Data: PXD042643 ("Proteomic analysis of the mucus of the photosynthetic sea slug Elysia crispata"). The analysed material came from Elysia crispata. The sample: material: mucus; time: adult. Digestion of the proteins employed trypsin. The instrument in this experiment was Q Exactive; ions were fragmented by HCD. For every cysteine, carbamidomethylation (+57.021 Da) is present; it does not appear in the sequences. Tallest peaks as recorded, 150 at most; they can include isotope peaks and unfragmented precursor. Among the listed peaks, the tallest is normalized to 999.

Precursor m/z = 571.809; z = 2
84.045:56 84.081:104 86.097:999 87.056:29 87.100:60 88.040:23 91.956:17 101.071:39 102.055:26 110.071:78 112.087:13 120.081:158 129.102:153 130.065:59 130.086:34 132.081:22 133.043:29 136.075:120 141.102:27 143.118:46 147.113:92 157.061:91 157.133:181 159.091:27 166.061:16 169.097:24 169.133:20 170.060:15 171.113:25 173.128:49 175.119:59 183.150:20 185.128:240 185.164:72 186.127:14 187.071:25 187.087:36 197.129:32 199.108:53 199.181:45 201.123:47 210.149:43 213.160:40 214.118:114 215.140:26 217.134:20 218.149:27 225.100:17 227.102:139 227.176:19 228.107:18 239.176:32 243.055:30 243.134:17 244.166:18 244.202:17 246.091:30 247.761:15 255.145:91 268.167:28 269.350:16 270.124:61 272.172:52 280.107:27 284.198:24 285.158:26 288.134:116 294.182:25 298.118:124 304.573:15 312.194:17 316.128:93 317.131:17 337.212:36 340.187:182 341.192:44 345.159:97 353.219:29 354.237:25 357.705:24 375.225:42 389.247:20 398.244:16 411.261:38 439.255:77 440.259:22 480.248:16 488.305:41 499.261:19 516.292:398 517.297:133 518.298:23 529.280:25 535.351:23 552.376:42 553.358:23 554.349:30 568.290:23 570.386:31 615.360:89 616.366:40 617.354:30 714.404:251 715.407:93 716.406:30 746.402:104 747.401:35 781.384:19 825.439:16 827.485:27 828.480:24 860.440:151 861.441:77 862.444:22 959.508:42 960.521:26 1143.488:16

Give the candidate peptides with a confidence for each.
EWIPELVEK
Probability: 99%

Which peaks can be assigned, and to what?
84.045 → immonium E-H2O
84.081 → immonium K-NH3
86.097 → immonium L/I
87.100 → immonium L/I isotope
102.055 → a1
129.102 → y1-H2O
130.086 → y1-NH3
147.113 → y1
159.091 → immonium W
288.134 → a2
298.118 → b2-H2O
316.128 → b2
317.131 → b2 isotope
340.187 → IPE internal
341.192 → IPE internal isotope
357.705 → y6++
375.225 → y3
439.255 → PELV internal
440.259 → PELV internal isotope
488.305 → y4
617.354 → y5
714.404 → y6
715.407 → y6 isotope
716.406 → y6 2nd isotope
827.485 → y7

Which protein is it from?
methylmalonate-semialdehyde dehydrogenase (CoA acylating) (RRG08_026724, A0AAE1CMR4), residues 322 to 330.